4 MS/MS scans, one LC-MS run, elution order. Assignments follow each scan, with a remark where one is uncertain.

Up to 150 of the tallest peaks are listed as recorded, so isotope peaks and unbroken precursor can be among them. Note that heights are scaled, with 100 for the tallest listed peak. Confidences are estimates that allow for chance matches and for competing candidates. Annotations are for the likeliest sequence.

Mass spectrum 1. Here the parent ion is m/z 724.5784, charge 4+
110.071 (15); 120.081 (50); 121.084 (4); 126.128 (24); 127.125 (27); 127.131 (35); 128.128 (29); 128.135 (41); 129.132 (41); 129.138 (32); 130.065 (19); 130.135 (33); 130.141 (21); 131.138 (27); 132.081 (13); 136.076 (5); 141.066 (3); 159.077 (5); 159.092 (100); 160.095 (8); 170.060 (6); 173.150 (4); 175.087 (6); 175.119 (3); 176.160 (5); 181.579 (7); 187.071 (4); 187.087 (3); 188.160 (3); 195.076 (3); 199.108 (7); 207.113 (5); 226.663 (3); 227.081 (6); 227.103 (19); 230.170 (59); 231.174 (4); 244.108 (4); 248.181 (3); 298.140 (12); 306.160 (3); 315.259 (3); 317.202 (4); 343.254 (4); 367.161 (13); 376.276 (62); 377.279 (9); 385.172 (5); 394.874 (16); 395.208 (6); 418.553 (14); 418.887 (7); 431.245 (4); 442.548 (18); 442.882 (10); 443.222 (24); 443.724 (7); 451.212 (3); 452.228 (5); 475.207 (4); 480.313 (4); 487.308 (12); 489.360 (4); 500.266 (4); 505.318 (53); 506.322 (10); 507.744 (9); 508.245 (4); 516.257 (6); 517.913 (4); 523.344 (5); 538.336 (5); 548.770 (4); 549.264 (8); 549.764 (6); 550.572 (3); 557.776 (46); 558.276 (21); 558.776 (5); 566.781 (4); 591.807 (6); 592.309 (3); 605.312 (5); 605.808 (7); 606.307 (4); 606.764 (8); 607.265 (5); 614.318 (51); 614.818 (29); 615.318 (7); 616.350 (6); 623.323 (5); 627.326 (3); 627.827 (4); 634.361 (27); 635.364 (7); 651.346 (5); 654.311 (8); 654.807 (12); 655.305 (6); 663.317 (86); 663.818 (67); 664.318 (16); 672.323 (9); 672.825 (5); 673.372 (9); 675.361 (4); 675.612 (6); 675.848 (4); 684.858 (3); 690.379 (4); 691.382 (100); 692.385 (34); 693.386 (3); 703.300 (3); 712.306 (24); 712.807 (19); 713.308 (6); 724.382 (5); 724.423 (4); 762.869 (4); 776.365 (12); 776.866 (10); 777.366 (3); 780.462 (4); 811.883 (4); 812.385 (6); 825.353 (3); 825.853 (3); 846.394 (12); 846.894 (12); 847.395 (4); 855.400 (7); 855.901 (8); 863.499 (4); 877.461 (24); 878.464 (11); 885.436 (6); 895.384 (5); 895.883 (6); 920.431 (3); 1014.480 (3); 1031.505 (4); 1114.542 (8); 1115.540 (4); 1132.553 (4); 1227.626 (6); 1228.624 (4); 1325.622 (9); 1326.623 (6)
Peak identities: 376.276 is y1, 505.318 is y2, 634.361 is y3, 691.382 is y4, 877.461 is y5, 591.807 is y8^2+, 317.202 is b1, 431.245 is b2, 487.308 is y2-H2O, 616.350 is y3-H2O, 673.372 is y4-H2O, 500.266 is b3-H3PO4, 885.436 is b6-H3PO4, 443.222 is b6-H3PO4^2+, 1014.480 is b7-H3PO4, 507.744 is b7-H3PO4^2+, 141.066 is int. AS-H2O, 159.077 is int. AS, 187.071 is int. GE, 199.108 is int. PE-CO, 227.103 is int. PE, 244.108 is int. WG, 298.140 is int. PEA, 385.172 is int. PEAS, 120.081 is immonium F, 159.092 is immonium W, 230.170 is tag ion, 126.128 is reporter ion, 127.125 is reporter ion, 127.131 is reporter ion, 128.128 is reporter ion, 128.135 is reporter ion, 129.132 is reporter ion, 129.138 is reporter ion, 130.135 is reporter ion, 130.141 is reporter ion, 131.138 is reporter ion, 121.084 is immonium F M+1, 160.095 is immonium W M+1, 231.174 is tag ion M+1, 377.279 is y1 M+1, 443.724 is b6-H3PO4^2+ M+1, 506.322 is y2 M+1, 508.245 is b7-H3PO4^2+ M+1, 592.309 is y8^2+ M+1, 635.364 is y3 M+1, 692.385 is y4 M+1, 693.386 is y4 M+2, 878.464 is y5 M+1
Plausible peptides:
* (tmt)-SNS(ph)RNDEM(ox)LDPEASFWGEEK(tmt) 98%
Elemental formula: C114[13C]8H186N29[15N]2O46PS
Calculated mass: 2894.2836 Da
Matched intensity: 53%
Measured neutral mass: 2894.284 Da

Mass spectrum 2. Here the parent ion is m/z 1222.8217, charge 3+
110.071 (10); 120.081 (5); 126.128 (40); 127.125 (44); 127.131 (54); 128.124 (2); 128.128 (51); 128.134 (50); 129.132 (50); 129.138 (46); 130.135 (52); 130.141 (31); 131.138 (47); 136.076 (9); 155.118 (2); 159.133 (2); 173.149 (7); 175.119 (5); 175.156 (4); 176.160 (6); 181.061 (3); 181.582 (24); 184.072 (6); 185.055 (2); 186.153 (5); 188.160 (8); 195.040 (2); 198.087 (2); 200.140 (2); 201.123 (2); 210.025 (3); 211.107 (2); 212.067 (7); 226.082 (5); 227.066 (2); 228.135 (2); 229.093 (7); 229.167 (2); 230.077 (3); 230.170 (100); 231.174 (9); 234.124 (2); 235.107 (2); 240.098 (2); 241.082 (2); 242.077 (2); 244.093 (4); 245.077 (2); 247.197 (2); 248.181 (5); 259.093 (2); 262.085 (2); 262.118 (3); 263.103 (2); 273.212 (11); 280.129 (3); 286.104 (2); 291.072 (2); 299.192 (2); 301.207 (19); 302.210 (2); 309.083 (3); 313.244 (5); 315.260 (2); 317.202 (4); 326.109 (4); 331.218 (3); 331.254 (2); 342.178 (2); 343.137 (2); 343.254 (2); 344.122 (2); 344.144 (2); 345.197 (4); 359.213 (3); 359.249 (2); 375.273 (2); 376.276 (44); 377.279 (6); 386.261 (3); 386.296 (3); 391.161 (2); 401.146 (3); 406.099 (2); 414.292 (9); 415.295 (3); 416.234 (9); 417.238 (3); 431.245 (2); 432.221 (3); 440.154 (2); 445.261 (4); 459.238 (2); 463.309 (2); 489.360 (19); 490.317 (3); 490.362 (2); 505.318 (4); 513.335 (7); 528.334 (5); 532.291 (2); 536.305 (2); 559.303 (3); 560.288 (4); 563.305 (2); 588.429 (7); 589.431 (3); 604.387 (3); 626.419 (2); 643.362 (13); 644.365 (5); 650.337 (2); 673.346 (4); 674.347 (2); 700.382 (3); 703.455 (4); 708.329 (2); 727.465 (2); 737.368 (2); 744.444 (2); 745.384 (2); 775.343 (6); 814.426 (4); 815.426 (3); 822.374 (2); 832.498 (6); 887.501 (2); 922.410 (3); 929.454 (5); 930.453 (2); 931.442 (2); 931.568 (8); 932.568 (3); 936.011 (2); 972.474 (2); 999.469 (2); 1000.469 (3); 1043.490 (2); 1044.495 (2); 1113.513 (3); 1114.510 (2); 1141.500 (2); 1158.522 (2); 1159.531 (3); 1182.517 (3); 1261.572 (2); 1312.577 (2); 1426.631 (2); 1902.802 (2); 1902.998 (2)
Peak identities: 175.119 is y1, 432.221 is y3, 708.329 is y5, 822.374 is y6, 317.202 is b1, 445.261 is b2, 559.303 is b3, 673.346 is b4, 1182.517 is y10-H3PO4, 999.469 is b8-H3PO4, 1113.513 is b9-H3PO4, 120.081 is immonium F, 136.076 is immonium Y, 230.170 is tag ion, 126.128 is reporter ion, 127.125 is reporter ion, 127.131 is reporter ion, 128.124 is reporter ion, 128.128 is reporter ion, 128.134 is reporter ion, 129.132 is reporter ion, 129.138 is reporter ion, 130.135 is reporter ion, 130.141 is reporter ion, 131.138 is reporter ion, 231.174 is tag ion M+1, 674.347 is b4 M+1, 1000.469 is b8-H3PO4 M+1, 1114.510 is b9-H3PO4 M+1
Plausible peptides:
* (tmt)-SQNNAS(ph)GENFSQM(ox)NFYNQYS(ph)GANFEQER 70%
* (tmt)-SQNNAS(ph)GENFS(ph)QM(ox)NFYNQYSGANFEQER 5%
* (tmt)-SQNNAS(ph)GENFSQM(ox)NFY(ph)NQYSGANFEQER 5%
* (tmt)-SQNNASGENFSQM(ox)NFY(ph)NQYS(ph)GANFEQER 5%
* other 15%
Positional isomers that this scan does not fully resolve.
Measured neutral mass: 3665.443 Da

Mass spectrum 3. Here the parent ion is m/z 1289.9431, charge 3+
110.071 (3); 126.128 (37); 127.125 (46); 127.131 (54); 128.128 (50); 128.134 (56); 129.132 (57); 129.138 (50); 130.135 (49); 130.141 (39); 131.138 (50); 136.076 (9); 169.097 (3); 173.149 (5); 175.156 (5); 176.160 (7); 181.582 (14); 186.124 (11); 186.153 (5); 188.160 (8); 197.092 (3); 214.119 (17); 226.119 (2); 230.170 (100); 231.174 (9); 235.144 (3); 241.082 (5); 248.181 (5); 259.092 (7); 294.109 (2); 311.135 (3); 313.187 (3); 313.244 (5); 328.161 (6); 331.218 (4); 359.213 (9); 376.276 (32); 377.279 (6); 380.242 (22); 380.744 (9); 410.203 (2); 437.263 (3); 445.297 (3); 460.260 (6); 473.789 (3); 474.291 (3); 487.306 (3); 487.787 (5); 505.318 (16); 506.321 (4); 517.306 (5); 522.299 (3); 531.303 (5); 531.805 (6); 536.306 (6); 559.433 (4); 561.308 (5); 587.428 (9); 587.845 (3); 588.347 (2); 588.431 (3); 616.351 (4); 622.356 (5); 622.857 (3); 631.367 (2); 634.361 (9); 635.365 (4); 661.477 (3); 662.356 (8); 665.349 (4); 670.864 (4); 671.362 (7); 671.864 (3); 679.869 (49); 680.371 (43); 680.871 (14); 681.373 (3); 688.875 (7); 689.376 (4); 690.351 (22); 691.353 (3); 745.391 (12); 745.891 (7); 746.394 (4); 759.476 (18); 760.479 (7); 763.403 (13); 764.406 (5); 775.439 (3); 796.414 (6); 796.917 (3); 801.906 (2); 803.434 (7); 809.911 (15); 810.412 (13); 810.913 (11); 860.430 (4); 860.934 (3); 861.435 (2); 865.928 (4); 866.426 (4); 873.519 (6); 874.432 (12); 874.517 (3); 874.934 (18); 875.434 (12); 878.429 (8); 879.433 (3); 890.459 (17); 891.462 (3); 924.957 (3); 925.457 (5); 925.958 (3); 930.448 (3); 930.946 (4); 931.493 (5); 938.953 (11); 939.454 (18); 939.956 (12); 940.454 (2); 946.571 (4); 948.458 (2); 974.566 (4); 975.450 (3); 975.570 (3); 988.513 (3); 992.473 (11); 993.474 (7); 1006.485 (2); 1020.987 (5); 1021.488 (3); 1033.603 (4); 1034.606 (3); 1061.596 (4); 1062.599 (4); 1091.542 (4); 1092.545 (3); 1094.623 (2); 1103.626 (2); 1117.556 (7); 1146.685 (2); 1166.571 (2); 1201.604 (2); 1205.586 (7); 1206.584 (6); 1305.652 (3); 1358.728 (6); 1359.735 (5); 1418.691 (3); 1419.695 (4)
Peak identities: 376.276 is y1, 505.318 is y2, 634.361 is y3, 763.403 is y4, 878.429 is y5, 992.473 is y6, 1091.542 is y7, 1205.586 is y8, 1418.691 is y10, 587.428 is b1, 759.476 is b3, 380.242 is b3^2+, 873.519 is b4, 437.263 is b4^2+, 974.566 is b5, 487.787 is b5^2+, 1061.596 is b6, 531.303 is b6^2+, 587.845 is b7^2+, 487.306 is y2-H2O, 616.351 is y3-H2O, 745.391 is y4-H2O, 975.450 is y6-NH3, 522.299 is b6-H2O^2+, 622.356 is b8-H3PO4^2+, 1358.728 is b9-H3PO4, 679.869 is b9-H3PO4^2+, 809.911 is b11-H3PO4^2+, 874.432 is b12-H3PO4^2+, 938.953 is b13-H3PO4^2+, 559.433 is a1, 946.571 is a5, 1033.603 is a6, 186.124 is int. VN-CO, 214.119 is int. VN, 241.082 is int. EE-H2O, 259.092 is int. EE, 313.187 is int. VNV, 328.161 is int. NVN, 136.076 is immonium Y, 230.170 is tag ion, 126.128 is reporter ion, 127.125 is reporter ion, 127.131 is reporter ion, 128.128 is reporter ion, 128.134 is reporter ion, 129.132 is reporter ion, 129.138 is reporter ion, 130.135 is reporter ion, 130.141 is reporter ion, 131.138 is reporter ion, 231.174 is tag ion M+1, 377.279 is y1 M+1, 380.744 is b3^2+ M+1, 506.321 is y2 M+1, 531.805 is b6^2+ M+1, 588.347 is b7^2+ M+1, 588.431 is b1 M+1, 622.857 is b8-H3PO4^2+ M+1, 635.365 is y3 M+1, 680.371 is b9-H3PO4^2+ M+1, 680.871 is b9-H3PO4^2+ M+2, 681.373 is b9-H3PO4^2+ M+3, 746.394 is y4-H2O M+1, 760.479 is b3 M+1, 764.406 is y4 M+1, 810.412 is b11-H3PO4^2+ M+1, 810.913 is b11-H3PO4^2+ M+2, 874.517 is b4 M+1, 874.934 is b12-H3PO4^2+ M+1, 875.434 is b12-H3PO4^2+ M+2, 879.433 is y5 M+1, 939.454 is b13-H3PO4^2+ M+1, 939.956 is b13-H3PO4^2+ M+2, 940.454 is b13-H3PO4^2+ M+3, 975.570 is b5 M+1, 993.474 is y6 M+1, 1034.606 is a6 M+1, 1062.599 is b6 M+1, 1092.545 is y7 M+1, 1206.584 is y8 M+1, 1359.735 is b9-H3PO4 M+1, 1419.695 is y10 M+1
Plausible peptides:
* (tmt)-K(tmt)GDNTSLS(ph)DMEEEYVNVNVNVNDEEEK(tmt) 99%
Elemental formula: C150[13C]12H259N37[15N]3O64PS
Calculated mass: 3866.8014 Da
Matched intensity: 79%
Measured neutral mass: 3866.807 Da

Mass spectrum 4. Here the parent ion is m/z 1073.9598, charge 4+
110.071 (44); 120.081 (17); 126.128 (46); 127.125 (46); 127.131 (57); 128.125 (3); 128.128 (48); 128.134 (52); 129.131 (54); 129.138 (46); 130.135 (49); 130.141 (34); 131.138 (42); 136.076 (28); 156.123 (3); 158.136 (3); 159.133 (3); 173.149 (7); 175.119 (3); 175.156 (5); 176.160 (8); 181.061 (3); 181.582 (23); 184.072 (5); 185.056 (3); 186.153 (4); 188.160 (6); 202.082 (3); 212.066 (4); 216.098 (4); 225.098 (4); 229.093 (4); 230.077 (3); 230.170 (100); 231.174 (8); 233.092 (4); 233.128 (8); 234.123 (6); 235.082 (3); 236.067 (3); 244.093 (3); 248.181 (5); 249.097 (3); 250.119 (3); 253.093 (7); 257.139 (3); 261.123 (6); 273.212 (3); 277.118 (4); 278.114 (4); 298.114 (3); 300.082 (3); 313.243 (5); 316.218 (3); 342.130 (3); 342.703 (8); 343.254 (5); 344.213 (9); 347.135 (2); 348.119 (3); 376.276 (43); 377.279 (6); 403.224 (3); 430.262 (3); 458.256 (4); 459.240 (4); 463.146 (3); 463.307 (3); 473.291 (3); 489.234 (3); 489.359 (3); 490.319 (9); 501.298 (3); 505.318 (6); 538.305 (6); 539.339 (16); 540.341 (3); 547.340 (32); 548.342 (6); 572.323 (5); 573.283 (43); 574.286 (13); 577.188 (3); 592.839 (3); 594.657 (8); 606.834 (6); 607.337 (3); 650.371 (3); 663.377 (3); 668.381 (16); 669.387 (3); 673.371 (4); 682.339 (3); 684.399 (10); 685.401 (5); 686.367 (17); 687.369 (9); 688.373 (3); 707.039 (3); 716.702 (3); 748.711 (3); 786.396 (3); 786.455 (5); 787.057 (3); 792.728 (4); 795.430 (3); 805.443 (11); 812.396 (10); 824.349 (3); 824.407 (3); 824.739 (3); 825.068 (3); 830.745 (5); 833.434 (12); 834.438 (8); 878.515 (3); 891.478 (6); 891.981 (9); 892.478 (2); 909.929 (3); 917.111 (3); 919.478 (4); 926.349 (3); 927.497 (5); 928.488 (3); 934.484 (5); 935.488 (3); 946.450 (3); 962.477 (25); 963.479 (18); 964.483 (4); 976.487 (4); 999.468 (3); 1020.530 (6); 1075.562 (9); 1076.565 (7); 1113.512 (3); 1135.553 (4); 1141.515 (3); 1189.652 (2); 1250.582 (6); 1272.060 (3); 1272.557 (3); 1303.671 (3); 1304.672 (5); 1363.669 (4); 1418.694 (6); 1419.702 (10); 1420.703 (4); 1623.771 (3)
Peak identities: 376.276 is y1, 490.319 is y2, 547.340 is y3, 684.399 is y4, 342.703 is y4^2+, 344.213 is b1, 458.256 is b2, 573.283 is b3, 686.367 is b4, 833.434 is b5, 962.477 is b6, 1075.562 is b7, 1303.671 is b9, 1418.694 is b10, 473.291 is y2-NH3, 795.430 is y5-H2O, 316.218 is a1, 430.262 is a2, 805.443 is a5, 934.484 is a6, 342.130 is int. PED, 110.071 is immonium H, 120.081 is immonium F, 230.170 is tag ion, 126.128 is reporter ion, 127.125 is reporter ion, 127.131 is reporter ion, 128.125 is reporter ion, 128.128 is reporter ion, 128.134 is reporter ion, 129.131 is reporter ion, 129.138 is reporter ion, 130.135 is reporter ion, 130.141 is reporter ion, 131.138 is reporter ion, 231.174 is tag ion M+1, 377.279 is y1 M+1, 548.342 is y3 M+1, 574.286 is b3 M+1, 685.401 is y4 M+1, 687.369 is b4 M+1, 688.373 is b4 M+2, 834.438 is b5 M+1, 935.488 is a6 M+1, 963.479 is b6 M+1, 964.483 is b6 M+2, 1076.565 is b7 M+1, 1419.702 is b10 M+1, 1420.703 is b10 M+2
Plausible peptides:
* (tmt)-NNDIFEILDDHFDEDS(ph)DRPEDMNS(ph)INEHGNK(tmt) 90%
Elemental formula: C168[13C]8H266N46[15N]2O71P2S
Calculated mass: 4291.8085 Da
Matched intensity: 68%
Measured neutral mass: 4291.810 Da

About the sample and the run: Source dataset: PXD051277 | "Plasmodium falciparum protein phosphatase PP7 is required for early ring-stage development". Sample: Plasmodium falciparum 3D7. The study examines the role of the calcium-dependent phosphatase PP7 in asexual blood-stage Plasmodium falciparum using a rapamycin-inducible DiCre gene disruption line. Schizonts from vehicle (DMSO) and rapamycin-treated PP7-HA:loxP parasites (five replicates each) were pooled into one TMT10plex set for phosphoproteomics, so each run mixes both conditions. Experimental condition: strain: 3D7 DiCre PP7-HA:loxP; material: schizonts (saponin-lysed parasite pellet); medium: RPMI 1640 with Albumax II in human erythrocytes; extract: SMOAC phosphopeptide enrichment, basic reversed-phase fractionation; tmt channels: vehicle (DMSO) vs rapamycin-induced PP7 disruption, 5 each; fraction: fraction 4. The digesting enzyme was trypsin. Tandem mass spectra were obtained on Orbitrap Eclipse by means of HCD fragmentation.